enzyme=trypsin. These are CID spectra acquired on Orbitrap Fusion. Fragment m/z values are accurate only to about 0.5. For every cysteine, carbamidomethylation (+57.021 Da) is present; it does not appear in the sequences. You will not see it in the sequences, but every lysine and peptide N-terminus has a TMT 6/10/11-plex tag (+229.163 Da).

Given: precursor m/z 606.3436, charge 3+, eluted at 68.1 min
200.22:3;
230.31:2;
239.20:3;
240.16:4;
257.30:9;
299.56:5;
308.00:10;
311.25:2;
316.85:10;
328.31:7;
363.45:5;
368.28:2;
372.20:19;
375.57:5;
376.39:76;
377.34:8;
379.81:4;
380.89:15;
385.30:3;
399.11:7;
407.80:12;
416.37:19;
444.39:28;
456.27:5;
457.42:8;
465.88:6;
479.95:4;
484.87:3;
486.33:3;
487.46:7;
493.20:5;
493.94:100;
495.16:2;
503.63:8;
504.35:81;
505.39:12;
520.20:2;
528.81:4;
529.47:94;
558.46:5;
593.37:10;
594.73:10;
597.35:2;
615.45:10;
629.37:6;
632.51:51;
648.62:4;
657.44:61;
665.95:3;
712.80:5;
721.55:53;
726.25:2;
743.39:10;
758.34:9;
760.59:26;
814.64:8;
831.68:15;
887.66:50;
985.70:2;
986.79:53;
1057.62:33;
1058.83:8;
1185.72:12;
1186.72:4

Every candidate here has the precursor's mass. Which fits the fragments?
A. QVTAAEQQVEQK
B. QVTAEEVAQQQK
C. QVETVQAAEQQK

Best fit: B
The b and y ions that match come to 8 for A, 18 for B and 9 for C.

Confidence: 99%
Marked peaks:
316.85 y3++
376.39 y1+
377.34 y1+ isotope
380.89 y4++
416.37 y5++
444.39 b6++
457.42 b2+
465.88 y6++
484.87 b7-H2O++
486.33 y2-H2O+
487.46 y2-NH3+
493.94 b7++
504.35 y2+
505.39 y2+ isotope
529.47 b8++
558.46 b3+
593.37 b9++
594.73 y8++
615.45 y3-NH3+
629.37 b4+
632.51 y3+
648.62 b10-H2O++
657.44 b10++
721.55 b11++
743.39 y4-NH3+
758.34 b5+
760.59 y4+
814.64 y5-NH3+
831.68 y5+
887.66 b6+
986.79 b7+
1057.62 b8+
1185.72 b9+
1186.72 b9+ isotope